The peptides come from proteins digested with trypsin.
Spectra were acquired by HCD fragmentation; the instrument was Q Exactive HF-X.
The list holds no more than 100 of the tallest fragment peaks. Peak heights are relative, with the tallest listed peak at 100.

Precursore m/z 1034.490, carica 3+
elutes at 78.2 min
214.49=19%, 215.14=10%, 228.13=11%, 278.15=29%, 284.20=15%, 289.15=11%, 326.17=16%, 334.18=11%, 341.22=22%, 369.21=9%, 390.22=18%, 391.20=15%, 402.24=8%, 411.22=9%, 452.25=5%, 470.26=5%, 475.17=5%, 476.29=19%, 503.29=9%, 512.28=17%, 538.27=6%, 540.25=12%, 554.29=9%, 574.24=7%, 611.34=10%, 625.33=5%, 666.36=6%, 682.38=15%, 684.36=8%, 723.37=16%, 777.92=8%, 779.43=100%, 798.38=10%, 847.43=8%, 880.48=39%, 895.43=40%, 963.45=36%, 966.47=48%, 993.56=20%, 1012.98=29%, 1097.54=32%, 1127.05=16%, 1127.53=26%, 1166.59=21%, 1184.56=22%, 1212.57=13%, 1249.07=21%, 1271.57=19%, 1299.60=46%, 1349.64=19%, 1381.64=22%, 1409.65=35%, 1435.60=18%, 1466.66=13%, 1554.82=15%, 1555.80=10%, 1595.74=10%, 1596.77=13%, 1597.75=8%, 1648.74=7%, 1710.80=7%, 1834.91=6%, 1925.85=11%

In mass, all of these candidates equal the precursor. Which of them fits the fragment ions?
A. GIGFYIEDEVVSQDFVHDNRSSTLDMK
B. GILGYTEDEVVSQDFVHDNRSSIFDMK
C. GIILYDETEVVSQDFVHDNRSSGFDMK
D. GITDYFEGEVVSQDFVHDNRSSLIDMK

Final answer: B, GILGYTEDEVVSQDFVHDNRSSIFDMK. b and y ions with a match: 5 for A, 18 for B, 5 for C and 1 for D.

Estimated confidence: very high
What each peak is: 278.15 -> y2, 284.20 -> b3, 334.18 -> int. LGY, 341.22 -> b4, 475.17 -> int. TEDE, 540.25 -> y4, 798.38 -> y13(2+), 963.45 -> y16(2+), 966.47 -> y8-NH3, 1012.98 -> y17(2+), 1097.54 -> y9, 1127.05 -> y19(2+), 1184.56 -> y20(2+), 1212.57 -> y10, 1249.07 -> y21(2+), 1299.60 -> y22(2+), 1349.64 -> y11, 1409.65 -> y24(2+), 1595.74 -> y13, 1710.80 -> y14, 1925.85 -> y16